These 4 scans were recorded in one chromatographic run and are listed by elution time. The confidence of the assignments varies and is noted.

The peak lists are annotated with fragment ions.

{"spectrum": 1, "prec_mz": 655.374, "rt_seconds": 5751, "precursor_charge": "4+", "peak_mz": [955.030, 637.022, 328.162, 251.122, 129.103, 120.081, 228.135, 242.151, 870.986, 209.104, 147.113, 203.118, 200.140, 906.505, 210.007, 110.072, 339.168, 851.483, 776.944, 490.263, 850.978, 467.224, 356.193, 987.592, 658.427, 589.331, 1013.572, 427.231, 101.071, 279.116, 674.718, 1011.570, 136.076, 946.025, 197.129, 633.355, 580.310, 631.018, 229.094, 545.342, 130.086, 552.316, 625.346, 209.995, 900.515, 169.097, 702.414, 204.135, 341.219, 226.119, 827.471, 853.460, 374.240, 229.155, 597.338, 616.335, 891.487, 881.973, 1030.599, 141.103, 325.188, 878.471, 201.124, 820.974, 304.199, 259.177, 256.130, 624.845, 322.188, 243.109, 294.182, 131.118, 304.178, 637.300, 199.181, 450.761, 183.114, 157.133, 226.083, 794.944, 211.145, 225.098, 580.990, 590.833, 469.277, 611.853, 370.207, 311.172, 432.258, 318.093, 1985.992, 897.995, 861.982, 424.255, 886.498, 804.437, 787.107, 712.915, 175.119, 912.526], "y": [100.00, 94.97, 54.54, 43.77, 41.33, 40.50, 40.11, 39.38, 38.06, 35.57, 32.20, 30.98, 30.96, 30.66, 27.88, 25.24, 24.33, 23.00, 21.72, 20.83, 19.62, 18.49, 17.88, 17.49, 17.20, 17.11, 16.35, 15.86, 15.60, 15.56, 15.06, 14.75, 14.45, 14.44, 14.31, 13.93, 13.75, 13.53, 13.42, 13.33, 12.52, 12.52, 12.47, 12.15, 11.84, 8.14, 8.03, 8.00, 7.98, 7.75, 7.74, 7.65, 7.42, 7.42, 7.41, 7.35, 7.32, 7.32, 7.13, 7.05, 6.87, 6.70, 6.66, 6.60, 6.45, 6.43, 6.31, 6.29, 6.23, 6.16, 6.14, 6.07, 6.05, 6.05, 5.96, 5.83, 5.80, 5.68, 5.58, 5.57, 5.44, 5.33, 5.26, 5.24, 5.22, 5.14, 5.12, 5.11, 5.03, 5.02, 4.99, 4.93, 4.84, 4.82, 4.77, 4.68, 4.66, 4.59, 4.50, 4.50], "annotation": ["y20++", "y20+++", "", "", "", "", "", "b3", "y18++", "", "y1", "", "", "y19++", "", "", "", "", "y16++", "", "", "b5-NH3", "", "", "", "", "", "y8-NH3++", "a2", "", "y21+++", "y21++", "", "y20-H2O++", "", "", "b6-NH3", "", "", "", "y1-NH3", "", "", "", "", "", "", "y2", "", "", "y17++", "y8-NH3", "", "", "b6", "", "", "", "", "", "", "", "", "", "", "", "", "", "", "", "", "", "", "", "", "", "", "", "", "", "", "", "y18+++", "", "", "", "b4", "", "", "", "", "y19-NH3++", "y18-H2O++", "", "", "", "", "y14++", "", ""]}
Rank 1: GALQNIIPASTGAAKAVGKVIPELN[+0.9840]GK, probability 90%

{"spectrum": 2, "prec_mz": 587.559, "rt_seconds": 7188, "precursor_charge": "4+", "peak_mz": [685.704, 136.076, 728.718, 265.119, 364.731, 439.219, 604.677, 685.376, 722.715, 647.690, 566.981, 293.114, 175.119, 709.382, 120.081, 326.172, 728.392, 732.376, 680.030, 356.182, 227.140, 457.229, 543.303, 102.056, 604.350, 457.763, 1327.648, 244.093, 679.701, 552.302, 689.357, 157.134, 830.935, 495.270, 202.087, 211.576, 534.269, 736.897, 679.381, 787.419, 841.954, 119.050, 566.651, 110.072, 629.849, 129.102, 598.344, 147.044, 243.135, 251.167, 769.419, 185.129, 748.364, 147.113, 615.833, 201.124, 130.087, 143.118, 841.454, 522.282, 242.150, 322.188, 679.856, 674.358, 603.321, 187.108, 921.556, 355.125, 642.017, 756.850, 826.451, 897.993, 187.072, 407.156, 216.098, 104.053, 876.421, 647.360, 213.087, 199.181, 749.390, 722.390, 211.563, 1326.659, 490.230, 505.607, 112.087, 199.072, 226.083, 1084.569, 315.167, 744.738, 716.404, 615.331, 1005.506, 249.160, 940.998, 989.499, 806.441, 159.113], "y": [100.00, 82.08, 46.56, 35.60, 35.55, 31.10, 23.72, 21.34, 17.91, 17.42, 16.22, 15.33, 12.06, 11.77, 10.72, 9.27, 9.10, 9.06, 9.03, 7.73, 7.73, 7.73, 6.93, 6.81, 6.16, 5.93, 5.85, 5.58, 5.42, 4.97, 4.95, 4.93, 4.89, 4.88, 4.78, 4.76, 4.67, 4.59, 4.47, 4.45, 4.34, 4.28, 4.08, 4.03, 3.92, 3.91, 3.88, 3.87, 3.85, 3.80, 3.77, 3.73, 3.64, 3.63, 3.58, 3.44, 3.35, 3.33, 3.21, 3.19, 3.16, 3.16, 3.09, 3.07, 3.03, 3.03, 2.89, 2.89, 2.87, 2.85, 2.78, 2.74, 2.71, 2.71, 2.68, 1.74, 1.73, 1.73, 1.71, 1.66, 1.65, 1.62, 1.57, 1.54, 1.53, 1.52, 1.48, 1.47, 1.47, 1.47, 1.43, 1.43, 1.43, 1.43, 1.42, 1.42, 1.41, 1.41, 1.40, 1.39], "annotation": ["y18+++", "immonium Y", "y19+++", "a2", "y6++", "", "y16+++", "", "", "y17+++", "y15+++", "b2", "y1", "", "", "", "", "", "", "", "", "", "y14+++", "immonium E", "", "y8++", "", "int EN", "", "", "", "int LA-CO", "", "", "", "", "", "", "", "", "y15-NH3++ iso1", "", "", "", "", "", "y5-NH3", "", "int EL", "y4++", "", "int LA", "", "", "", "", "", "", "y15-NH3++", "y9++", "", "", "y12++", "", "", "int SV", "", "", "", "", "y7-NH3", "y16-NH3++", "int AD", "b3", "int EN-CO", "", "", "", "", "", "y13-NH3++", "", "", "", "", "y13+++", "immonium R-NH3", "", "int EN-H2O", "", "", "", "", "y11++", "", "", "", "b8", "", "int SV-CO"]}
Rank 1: YENELALRQ[+0.9840]SVEADINGLRR, probability 90%; or YENELALRQSVEADINGLRR via the M+1 peak, probability 5%
The extra dalton could be deamidation or an isotope peak.

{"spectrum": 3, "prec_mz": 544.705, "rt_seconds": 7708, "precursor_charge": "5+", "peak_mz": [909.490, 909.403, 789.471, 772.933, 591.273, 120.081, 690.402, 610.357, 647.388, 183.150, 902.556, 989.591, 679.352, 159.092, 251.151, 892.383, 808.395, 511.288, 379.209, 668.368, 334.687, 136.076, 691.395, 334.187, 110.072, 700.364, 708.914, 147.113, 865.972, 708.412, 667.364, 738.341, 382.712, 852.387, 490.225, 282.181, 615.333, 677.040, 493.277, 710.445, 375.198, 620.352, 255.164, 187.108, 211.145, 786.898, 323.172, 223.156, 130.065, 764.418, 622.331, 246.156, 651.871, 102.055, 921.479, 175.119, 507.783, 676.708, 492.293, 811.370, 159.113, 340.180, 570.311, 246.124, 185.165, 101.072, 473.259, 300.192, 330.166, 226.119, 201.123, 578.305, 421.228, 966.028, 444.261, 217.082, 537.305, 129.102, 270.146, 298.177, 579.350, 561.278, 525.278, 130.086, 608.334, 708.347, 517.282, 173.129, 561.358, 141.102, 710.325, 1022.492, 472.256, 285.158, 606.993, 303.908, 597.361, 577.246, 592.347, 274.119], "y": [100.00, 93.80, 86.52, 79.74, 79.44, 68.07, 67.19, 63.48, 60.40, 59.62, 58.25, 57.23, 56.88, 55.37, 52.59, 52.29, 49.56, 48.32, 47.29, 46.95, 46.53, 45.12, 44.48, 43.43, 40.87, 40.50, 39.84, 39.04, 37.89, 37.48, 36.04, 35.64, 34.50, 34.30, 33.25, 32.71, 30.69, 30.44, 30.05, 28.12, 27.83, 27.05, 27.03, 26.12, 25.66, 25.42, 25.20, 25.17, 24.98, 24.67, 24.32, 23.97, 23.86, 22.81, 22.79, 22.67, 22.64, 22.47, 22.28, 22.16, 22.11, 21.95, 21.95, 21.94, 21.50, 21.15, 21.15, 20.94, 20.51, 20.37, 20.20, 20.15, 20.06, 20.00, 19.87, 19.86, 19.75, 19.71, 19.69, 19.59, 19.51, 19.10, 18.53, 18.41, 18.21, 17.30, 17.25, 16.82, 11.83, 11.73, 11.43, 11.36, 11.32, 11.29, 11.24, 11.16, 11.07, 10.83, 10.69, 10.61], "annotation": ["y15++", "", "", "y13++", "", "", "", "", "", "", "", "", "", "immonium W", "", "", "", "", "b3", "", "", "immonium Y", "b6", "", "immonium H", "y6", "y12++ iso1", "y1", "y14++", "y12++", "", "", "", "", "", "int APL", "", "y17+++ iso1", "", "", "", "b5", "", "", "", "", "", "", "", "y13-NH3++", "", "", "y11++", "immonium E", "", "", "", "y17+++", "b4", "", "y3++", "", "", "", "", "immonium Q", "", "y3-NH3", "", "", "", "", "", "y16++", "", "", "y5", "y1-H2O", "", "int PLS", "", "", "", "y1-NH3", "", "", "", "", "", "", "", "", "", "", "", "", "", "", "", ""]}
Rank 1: LQHIQAPLSWELVRPHIYGYAVK via the M+1 peak, probability 90%

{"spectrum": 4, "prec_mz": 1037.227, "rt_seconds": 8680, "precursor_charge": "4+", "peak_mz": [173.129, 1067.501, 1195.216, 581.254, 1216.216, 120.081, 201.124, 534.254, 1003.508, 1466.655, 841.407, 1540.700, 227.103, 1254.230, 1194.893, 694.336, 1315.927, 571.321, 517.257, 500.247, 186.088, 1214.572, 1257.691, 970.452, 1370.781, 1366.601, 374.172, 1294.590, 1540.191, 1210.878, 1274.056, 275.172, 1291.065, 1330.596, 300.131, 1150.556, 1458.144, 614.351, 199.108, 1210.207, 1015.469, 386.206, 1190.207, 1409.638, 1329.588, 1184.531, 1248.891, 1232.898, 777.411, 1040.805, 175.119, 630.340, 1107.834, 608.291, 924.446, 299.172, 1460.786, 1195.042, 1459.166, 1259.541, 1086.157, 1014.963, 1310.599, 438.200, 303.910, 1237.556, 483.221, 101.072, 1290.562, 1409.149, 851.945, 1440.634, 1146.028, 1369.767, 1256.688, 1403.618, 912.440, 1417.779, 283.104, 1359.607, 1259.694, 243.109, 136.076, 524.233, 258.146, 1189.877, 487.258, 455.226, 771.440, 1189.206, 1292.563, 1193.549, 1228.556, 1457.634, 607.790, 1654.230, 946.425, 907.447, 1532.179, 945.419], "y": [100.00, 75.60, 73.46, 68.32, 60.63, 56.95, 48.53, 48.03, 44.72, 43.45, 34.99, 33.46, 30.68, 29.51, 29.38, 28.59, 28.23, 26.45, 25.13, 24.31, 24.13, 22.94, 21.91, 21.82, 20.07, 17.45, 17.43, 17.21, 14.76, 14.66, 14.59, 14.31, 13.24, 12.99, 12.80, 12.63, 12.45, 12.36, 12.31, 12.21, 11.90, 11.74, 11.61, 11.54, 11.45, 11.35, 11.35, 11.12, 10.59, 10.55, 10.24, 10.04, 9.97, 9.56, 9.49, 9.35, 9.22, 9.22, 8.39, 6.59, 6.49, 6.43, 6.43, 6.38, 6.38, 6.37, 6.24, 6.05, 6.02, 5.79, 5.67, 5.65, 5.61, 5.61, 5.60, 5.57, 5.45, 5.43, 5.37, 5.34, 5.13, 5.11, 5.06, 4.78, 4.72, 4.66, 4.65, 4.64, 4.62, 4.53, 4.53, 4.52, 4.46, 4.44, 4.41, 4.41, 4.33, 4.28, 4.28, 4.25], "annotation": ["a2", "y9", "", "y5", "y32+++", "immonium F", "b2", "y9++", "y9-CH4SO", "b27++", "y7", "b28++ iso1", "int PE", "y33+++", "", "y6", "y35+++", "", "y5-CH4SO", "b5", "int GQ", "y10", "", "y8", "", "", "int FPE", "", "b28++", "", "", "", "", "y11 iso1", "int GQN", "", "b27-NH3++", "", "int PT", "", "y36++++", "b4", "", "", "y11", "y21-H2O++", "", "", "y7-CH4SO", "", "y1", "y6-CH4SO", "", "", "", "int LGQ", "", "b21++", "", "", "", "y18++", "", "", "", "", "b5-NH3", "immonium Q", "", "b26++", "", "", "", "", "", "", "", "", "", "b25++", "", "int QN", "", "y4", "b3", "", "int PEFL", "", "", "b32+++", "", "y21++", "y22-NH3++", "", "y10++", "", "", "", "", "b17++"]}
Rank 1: SLGQNPTEAELRDMMSEIDRDGNGTVDFPEFLGMM[+15.9949]AR, probability 60%; or SLGQNPTEAELRDMMSEIDRDGNGTVDFPEFLGM[+15.9949]MAR, probability 40%
Localization is not certain.

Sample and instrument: Taxonomy: Homo sapiens. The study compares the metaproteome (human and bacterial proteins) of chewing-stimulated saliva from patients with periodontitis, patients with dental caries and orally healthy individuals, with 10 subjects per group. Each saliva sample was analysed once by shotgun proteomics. enzyme=trypsin. The spectra were recorded with HCD fragmentation.